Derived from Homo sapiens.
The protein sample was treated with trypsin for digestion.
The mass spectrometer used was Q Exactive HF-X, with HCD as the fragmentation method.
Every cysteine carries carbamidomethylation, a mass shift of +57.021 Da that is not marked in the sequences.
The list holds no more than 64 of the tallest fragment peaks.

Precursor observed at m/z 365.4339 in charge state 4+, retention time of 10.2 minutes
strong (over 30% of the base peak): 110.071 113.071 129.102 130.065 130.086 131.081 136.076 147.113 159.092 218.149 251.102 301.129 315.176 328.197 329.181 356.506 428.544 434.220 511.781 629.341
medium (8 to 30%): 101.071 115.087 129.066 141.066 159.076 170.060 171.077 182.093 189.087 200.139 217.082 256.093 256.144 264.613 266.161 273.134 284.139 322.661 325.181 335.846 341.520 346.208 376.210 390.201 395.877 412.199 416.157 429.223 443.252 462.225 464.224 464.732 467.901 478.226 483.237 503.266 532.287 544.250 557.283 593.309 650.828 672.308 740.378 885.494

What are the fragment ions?
y_1-H2O at 129.102; y_5 at 629.341; y_3-NH3 at 329.181; y_8^2 at 511.781; y_2 at 218.149; imm. H at 110.071; y_1 at 147.113; y_5^2 at 315.176; imm. Y at 136.076; a_2 at 131.081; y_1-NH3 at 130.086; imm. W at 159.092; y_10^3 at 434.220; y_3-H2O at 328.197; internal-YH at 301.129; y_4 at 532.287; internal-PW at 284.139; y_3 at 346.208; y_9^3 at 395.877; internal-QPW at 412.199; b_2 at 159.076; internal-HK at 266.161; internal-DYH at 416.157; y_6-NH3 at 740.378; b_8^2 at 464.224; internal-TD at 217.082; internal-PW-CO at 256.144; imm. Q at 101.071; y_9^2 at 593.309; b_3-H2O at 256.093; internal-TD-CO at 189.087; internal-YHKQ at 557.283; y_11^3 at 467.901; y_7 at 885.494; b_2-H2O at 141.066; y_8-NH3^2 at 503.266; internal-DYHK at 544.250; internal-PWQA at 483.237; y_8^3 at 341.520; internal-YHK at 429.223; y_10^2 at 650.828; y_7^2 at 443.252; internal-YH-CO at 273.134; y_2-H2O at 200.139

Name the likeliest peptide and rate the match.
1. GTDYHKQPWQAK | 0.99

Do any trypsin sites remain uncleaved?
1, namely after K6.

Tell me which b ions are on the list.
b2 and b8.

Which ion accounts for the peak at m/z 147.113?
m/z 147.113 is identified as y_1, representing the last residue (K), charge 1+.